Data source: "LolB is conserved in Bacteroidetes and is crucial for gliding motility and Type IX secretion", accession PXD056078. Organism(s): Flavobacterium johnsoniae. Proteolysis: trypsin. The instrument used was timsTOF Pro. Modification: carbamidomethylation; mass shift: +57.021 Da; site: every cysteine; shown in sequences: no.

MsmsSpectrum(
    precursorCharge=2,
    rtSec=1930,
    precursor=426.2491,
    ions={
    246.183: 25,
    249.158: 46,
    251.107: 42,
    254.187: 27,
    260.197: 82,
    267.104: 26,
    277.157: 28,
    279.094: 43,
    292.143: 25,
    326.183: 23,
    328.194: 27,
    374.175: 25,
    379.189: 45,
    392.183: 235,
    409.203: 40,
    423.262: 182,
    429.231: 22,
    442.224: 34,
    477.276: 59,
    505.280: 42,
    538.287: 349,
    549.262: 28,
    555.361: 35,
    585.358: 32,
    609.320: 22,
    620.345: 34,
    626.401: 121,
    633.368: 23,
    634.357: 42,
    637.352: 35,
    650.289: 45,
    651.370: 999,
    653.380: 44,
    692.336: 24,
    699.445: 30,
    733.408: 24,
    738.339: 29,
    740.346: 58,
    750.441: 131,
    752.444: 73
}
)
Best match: TVIDYLK (0.99)
Modifications: none
Chemical formula: C40H66N8O12
Theoretical neutral mass: 850.4800 Da
Intensity explained: 65%
Backbone bonds with an ion: 5 of 6
Neutral mass: 850.484 Da
Stretches of unproven order: L6-K7
Fragment annotation: 651.370 [y5], 538.287 [y4], 392.183 [IDY internal], 423.262 [y3], 750.441 [y6], 260.197 [y2], 249.158 [YL-CO internal], 277.157 [YL internal], 733.408 [y6-NH3], 633.368 [y5-H2O], 429.231 [b4]